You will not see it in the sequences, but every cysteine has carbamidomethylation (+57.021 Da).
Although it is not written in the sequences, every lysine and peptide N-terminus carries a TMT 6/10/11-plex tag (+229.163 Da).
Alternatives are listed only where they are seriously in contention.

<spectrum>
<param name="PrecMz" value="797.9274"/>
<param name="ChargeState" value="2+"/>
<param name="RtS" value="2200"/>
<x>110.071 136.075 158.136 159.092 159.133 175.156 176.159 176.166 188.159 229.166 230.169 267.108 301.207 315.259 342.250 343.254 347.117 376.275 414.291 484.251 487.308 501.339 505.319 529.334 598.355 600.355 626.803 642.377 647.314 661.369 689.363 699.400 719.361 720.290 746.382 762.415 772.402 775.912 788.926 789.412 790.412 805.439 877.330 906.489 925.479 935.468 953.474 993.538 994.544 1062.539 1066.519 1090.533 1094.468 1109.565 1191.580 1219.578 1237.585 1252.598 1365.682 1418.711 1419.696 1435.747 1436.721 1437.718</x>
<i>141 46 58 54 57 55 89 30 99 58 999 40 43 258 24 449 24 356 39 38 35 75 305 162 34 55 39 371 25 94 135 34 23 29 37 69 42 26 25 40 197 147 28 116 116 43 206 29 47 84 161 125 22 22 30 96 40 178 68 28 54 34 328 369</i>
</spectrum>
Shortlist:
1) LWCTYHEK [99%]
PTMs: only the fixed ones
Chemical formula: C68[13C]8H113N15[15N]2O18S
Intensity explained: 73%
Bond coverage: 7 of 7
Source protein: Aldo-keto reductase family 1 member B1 (AKR1B1, P15121)
Location: 79-86
Measured neutral mass: 1593.840 Da
Residues the ladder does not order: none
Identified fragments: 110.071: immonium H, 136.075: immonium Y, 159.092: immonium W, 230.169: cleaved tag, 267.108: int HE, 315.259: a1, 343.254: b1, 347.117: int WC, 376.275: y1, 487.308: y2-H2O, 501.339: a2, 505.319: y2, 529.334: b2, 626.803: y7²⁺, 642.377: y3, 661.369: a3, 689.363: b3, 762.415: a4, 772.402: b4-H2O, 788.926: prec-H2O²⁺, 789.412: prec-NH3²⁺, 790.412: b4, 805.439: y4, 906.489: y5, 925.479: a5, 935.468: b5-H2O, 953.474: b5, 1062.539: a6, 1066.519: y6, 1090.533: b6, 1191.580: a7, 1219.578: b7, 1252.598: y7

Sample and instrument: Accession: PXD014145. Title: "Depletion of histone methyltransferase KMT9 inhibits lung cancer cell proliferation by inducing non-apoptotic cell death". The biological material was derived from Homo sapiens. The sample: strain: A549; material: cells; time: 3 days after transfection; medium: DMEM with 10% fetal calf serum; mixed conditions: siControl and siKMT9alpha knock-down, 4 replicates each. Peptides were produced with trypsin as the protease. How were the spectra acquired? On Q Exactive, using HCD.